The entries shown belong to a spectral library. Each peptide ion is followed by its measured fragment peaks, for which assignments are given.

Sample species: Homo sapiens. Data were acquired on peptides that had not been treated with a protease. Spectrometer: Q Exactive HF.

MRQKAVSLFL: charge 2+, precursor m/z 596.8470
83.097 ... 2
83.657 ... 3
83.675 ... 14
83.683 ... 5
86.097 ... 16 Imm-L/I
104.054 ... 3 Imm-M
105.170 ... 2
120.081 ... 41 Imm-F
130.720 ... 2
130.732 ... 6
130.744 ... 17
130.759 ... 3
132.102 ... 3 y1+
158.559 ... 2
173.129 ... 8 internal SL-CO
201.124 ... 7 internal SL
233.166 ... 9
261.161 ... 5 y2-H2O+
271.122 ... 2 b2-NH3+
279.171 ... 40 y2+
288.149 ... 3 b2+
289.253 ... 2
299.169 ... 2 b5-H2O++
343.711 ... 3
348.193 ... 3 internal SLF
349.714 ... 2
357.708 ... 3 b6++
381.709 ... 4
387.226 ... 3
392.219 ... 2 b7-H2O++
401.225 ... 3 b7++
408.232 ... 4
414.251 ... 2
416.211 ... 2 b3+
417.245 ... 7
431.244 ... 3
433.234 ... 3
440.250 ... 3
443.243 ... 6
448.761 ... 3 b8-H2O++
452.250 ... 2
465.276 ... 2
465.754 ... 2
474.758 ... 8
522.994 ... 3
540.307 ... 10
544.303 ... 7 b4+
615.341 ... 8 b5+
686.414 ... 10 a6+
714.409 ... 24 b6+
762.408 ... 3
783.431 ... 12 b7-H2O+
797.446 ... 3
801.440 ... 10 b7+
861.482 ... 2
868.520 ... 13
886.533 ... 100 a8+
914.524 ... 72 b8+
948.509 ... 3
1015.587 ... 15
1033.600 ... 51 a9+
1053.795 ... 3
1061.594 ... 18 b9+
1192.687 ... 45 p+
Match probability: 99%